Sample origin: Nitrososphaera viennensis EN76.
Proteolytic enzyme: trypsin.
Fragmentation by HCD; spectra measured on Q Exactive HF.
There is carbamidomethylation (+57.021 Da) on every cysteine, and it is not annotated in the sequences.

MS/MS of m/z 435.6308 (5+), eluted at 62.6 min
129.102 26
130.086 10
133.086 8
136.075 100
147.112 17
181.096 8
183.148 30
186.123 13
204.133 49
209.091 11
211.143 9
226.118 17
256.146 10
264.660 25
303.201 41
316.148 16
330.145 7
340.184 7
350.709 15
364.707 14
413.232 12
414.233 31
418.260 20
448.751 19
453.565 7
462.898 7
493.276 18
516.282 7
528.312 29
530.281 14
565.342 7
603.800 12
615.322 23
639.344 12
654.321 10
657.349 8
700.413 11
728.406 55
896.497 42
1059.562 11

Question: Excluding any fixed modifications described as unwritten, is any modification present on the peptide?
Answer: Yes. Present: oxidation on M10.

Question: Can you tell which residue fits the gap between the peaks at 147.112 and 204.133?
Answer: Here the gap is 57.021, a match for glycine (G) with its residue mass of 57.021.

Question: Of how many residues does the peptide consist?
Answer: Length: 19 residues.

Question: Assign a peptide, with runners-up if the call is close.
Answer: YPRPTLPAYM[Oxidation]TPIEPQVGK
Assignment confidence: 99%

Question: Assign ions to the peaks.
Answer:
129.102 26 y1-H2O
130.086 10 y1-NH3
133.086 8 ?
136.075 100 Y immonium
147.112 17 y1
181.096 8 ?
183.148 30 internal-LP-CO
186.123 13 y2-H2O
204.133 49 y2
209.091 11 ?
211.143 9 internal-LP
226.118 17 internal-PQ
256.146 10 y5-NH3++
264.660 25 y5++
303.201 41 y3
316.148 16 ?
330.145 7 ?
340.184 7 internal-PIE
350.709 15 ?
364.707 14 b6++
413.232 12 b7++
414.233 31 y4-NH3
418.260 20 ?
448.751 19 b8++
453.565 7 ?
462.898 7 ?
493.276 18 ?
516.282 7 ?
528.312 29 y5
530.281 14 b9++
565.342 7 internal-PRPTL
603.800 12 b10++
615.322 23 b5
639.344 12 y6-H2O
654.321 10 b11++
657.349 8 y6
700.413 11 a6
728.406 55 b6
896.497 42 b8
1059.562 11 b9

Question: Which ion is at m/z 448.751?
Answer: The identity of the m/z 448.751 peak is b8++: the first 8 residues (YPRPTLPA), charge 2+.